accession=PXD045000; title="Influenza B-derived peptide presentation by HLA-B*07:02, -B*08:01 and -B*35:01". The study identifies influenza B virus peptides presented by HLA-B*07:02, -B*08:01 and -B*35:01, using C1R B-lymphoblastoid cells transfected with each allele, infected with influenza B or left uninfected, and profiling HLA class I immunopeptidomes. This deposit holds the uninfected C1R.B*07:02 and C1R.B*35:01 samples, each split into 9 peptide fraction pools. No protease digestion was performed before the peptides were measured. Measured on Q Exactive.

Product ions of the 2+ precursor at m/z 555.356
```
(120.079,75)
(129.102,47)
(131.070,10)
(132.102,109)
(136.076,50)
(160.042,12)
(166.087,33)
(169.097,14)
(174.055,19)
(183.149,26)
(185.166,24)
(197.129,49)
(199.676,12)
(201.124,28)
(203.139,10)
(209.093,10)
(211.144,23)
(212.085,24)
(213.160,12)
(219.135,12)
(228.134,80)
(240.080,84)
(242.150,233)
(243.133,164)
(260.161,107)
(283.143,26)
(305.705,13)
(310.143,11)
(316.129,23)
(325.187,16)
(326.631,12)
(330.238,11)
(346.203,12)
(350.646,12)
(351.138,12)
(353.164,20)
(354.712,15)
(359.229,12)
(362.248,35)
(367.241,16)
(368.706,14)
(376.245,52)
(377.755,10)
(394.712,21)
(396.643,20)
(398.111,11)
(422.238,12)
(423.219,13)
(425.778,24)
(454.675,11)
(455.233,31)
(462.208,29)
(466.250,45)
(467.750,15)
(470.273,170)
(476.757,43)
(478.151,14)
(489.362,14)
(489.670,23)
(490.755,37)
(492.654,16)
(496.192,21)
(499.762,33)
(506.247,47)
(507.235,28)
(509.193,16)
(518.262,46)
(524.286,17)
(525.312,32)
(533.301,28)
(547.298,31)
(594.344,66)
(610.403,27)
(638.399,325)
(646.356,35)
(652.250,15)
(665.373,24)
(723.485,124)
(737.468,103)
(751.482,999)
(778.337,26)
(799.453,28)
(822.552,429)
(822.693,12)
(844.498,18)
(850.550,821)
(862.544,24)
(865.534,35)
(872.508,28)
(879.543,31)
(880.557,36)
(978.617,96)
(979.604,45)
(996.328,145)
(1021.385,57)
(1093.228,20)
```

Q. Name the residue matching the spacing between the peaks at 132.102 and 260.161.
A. It works out to 128.059, which fits glutamine (Q) (residue mass 128.059).

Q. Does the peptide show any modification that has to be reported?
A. Modifications to report: none.

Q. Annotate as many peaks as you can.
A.
132.102 y1 +L
260.161 y2 +Q
359.229 y3 +V
211.144 b2 +LP
367.241 b3 +R
525.312 b5 +SA
638.399 b6 +L
751.482 b7 +L
376.245 b7^2
850.550 b8 +V
425.778 b8^2
978.617 b9 +Q
242.150 y2-18
243.133 y2-17
979.604 y9-17
183.149 a2
610.403 a6
723.485 a7
822.552 a8
185.166 LV-28 internal
213.160 LV internal
228.134 VQ internal

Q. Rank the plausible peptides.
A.
#1 LPRSALLVQL: almost certain

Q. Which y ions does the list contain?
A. y1, y2 and y3.

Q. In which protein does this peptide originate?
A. tRNA-splicing endonuclease subunit Sen34 (TSEN34, Q9BSV6), residues 178 to 187.